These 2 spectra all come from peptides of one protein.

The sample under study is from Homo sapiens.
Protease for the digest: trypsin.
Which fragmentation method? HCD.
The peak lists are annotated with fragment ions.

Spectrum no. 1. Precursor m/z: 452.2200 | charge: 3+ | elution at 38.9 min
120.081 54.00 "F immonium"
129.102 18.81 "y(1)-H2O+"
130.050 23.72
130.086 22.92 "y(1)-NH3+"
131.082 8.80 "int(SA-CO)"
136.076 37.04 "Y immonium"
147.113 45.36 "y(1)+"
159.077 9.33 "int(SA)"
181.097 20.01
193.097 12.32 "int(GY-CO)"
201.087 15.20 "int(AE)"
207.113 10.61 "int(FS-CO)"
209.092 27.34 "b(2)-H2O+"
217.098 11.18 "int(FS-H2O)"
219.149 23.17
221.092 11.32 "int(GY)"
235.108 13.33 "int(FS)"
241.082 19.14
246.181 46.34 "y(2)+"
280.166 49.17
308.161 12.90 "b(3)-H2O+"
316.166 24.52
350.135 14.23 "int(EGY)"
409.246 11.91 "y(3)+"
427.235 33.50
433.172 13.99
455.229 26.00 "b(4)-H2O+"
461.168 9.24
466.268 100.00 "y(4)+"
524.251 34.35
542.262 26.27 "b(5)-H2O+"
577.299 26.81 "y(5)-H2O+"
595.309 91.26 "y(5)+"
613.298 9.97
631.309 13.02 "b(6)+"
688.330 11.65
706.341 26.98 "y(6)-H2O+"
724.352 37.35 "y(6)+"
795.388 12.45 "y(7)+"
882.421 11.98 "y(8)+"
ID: EPVFSAEEGYVK
Chance of being right: 90%

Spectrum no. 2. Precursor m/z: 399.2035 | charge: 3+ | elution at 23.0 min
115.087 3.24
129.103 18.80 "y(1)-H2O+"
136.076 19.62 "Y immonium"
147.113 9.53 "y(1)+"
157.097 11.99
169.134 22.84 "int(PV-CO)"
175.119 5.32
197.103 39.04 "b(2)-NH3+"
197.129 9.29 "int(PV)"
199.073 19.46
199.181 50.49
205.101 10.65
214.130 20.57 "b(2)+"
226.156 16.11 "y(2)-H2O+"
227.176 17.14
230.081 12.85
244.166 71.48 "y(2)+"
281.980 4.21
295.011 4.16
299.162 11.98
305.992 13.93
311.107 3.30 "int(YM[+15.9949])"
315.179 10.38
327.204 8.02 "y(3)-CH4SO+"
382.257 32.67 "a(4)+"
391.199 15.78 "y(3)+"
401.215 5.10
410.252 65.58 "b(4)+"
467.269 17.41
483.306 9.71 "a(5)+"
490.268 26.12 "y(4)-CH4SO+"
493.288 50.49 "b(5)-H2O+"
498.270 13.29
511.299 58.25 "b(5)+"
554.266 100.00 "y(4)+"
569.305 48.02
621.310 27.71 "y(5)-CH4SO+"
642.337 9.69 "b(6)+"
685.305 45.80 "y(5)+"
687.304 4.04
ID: GRPVTMYM[+15.9949]PK
Chance of being right: 99%

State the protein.
Echinoderm microtubule-associated protein-like 1 (EML1, O00423).

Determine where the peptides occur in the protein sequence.
EPVFSAEEGYVK (177-188), GRPVTMYMPK (193-202).

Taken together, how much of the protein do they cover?
22 of 815 amino acid residues (3%).